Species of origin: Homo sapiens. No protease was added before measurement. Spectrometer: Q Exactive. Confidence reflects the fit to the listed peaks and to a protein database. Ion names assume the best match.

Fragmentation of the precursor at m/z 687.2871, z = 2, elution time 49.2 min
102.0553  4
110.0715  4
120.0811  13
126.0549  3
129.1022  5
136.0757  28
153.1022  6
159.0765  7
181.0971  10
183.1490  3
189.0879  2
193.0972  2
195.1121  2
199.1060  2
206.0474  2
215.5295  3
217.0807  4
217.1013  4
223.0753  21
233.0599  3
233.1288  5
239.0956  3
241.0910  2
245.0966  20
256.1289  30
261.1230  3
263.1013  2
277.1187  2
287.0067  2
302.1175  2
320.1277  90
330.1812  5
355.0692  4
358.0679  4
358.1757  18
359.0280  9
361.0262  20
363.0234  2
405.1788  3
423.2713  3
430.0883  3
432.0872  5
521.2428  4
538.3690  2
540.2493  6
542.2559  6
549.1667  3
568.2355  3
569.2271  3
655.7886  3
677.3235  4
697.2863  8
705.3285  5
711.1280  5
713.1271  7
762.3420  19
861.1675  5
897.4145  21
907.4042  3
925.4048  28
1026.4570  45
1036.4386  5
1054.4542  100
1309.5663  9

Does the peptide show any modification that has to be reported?
Yes. Modification entry: oxidation on M11.

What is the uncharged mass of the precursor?
By the relation M = (m/z − 1.00728) × 2, M is 1372.560 Da.

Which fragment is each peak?
102.0553 [immonium E], 136.0757 [immonium Y], 159.0765 [y2-CH4SO], 195.1121 [b2], 217.1013 [int(PM[Oxidation]-CO)], 223.0753 [y2], 233.1288 [int(PY-CO)], 245.0966 [int(PM[Oxidation])], 256.1289 [y3-CH4SO], 261.1230 [int(PY)], 302.1175 [y3-H2O], 320.1277 [y3], 330.1812 [a3], 358.1757 [b3], 405.1788 [int(PSYG)], 542.2559 [b5], 568.2355 [int(PSYGY)], 677.3235 [a6], 697.2863 [int(PSYGYE)], 705.3285 [b6], 762.3420 [b7], 897.4145 [a8], 907.4042 [b8-H2O], 925.4048 [b8], 1026.4570 [a9], 1036.4386 [b9-H2O], 1054.4542 [b9]

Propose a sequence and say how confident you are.
PPYPSYGYEPM[Oxidation]G - 99%

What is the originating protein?
Amelogenin, X isoform (AMELX, Q99217), residues 47 to 58.